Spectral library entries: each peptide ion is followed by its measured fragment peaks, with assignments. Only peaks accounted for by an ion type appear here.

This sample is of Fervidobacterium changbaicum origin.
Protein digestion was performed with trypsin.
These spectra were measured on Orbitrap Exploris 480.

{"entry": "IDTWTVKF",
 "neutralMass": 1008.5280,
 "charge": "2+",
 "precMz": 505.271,
 "masses": [120.081, 159.092, 166.086, 201.123, 229.118, 277.155, 294.182, 371.175, 389.181, 393.251, 494.296, 781.428, 878.442, 896.453],
 "heights": [100, 18, 20, 43, 36, 9, 50, 10, 13, 11, 16, 14, 10, 20],
 "ion": ["immonium F", "immonium W", "y1", "a2", "b2", "y2-NH3", "y2", "internal TWT-H2O", "internal TWT", "y3", "y4", "y6", "y7-H2O", "y7"]}
How sure: 99%

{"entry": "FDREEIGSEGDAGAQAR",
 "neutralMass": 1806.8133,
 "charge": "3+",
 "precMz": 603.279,
 "masses": [120.081, 127.051, 129.066, 145.061, 175.119, 189.087, 199.072, 217.081, 246.156, 374.214, 445.253, 502.274, 573.311, 649.296, 677.289, 688.338, 727.350, 745.358, 762.384, 790.373, 847.396, 856.382, 874.405, 906.432, 916.416, 934.422, 1018.449, 1035.482, 1063.473, 1235.504],
 "heights": [20, 11, 5, 9, 26, 7, 8, 9, 9, 15, 18, 100, 69, 10, 43, 26, 6, 65, 10, 31, 32, 9, 11, 9, 22, 25, 6, 8, 9, 9],
 "ion": ["immonium F", "internal GS-H2O", "internal AG", "internal GS", "y1", "internal SE-CO", "internal SE-H2O", "internal SE", "y2", "y3", "y4", "y5", "y6", "a5", "b5", "y7", "y8-H2O", "y8", "a6", "b6", "b7", "y9-H2O", "y9", "a8", "b8-H2O", "b8", "y11", "a9", "b9", "b11"]}
How sure: 99%

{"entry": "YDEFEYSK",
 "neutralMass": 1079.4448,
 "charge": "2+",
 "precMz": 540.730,
 "masses": [120.081, 129.102, 130.086, 136.076, 147.112, 216.134, 234.145, 245.077, 251.102, 277.118, 279.097, 392.144, 397.208, 508.237, 521.186, 526.254, 673.317, 784.350, 802.359, 917.386],
 "heights": [9, 22, 5, 100, 8, 4, 13, 6, 15, 6, 11, 3, 13, 3, 6, 7, 11, 4, 10, 13],
 "ion": ["immonium F", "y1-H2O", "y1-NH3", "immonium Y", "y1", "y2-H2O", "y2", "internal DE", "a2", "internal EF", "b2", "internal DEF", "y3", "y4-H2O", "internal DEFE", "y4", "y5", "y6-H2O", "y6", "y7"]}
How sure: 99%

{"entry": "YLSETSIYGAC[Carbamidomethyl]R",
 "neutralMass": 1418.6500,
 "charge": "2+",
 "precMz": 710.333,
 "masses": [133.043, 136.076, 175.119, 189.087, 201.123, 217.082, 249.160, 277.155, 300.119, 318.129, 335.148, 346.177, 364.186, 406.186, 463.208, 609.246, 626.270, 739.348, 826.388, 927.435, 1056.474, 1125.498, 1143.509, 1256.595],
 "heights": [3, 85, 11, 4, 5, 9, 81, 22, 6, 7, 5, 5, 7, 4, 21, 4, 41, 18, 36, 40, 18, 8, 100, 6],
 "ion": ["immonium C(cam)", "immonium Y", "y1", "internal TS", "internal LS", "internal SE", "a2", "b2", "internal SET-H2O", "internal SET", "y2", "b3-H2O", "b3", "y3", "y4", "y5-NH3", "y5", "y6", "y7", "y8", "y9", "y10-H2O", "y10", "y11"]}
How sure: 99%

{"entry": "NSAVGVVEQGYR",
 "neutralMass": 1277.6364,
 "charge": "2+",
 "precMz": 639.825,
 "masses": [174.087, 175.119, 184.071, 202.082, 228.134, 245.124, 255.108, 256.092, 273.119, 372.187, 395.203, 506.235, 523.263, 652.302, 751.373, 850.433, 907.461, 1006.529, 1077.559],
 "heights": [9, 11, 5, 51, 3, 6, 12, 5, 49, 3, 5, 3, 8, 14, 35, 11, 100, 36, 15],
 "ion": ["a2", "y1", "b2-H2O", "b2", "internal AVG", "a3", "b3-H2O", "b3-NH3", "b3", "b4", "y3", "y4-NH3", "y4", "y5", "y6", "y7", "y8", "y9", "y10"]}
How sure: 99%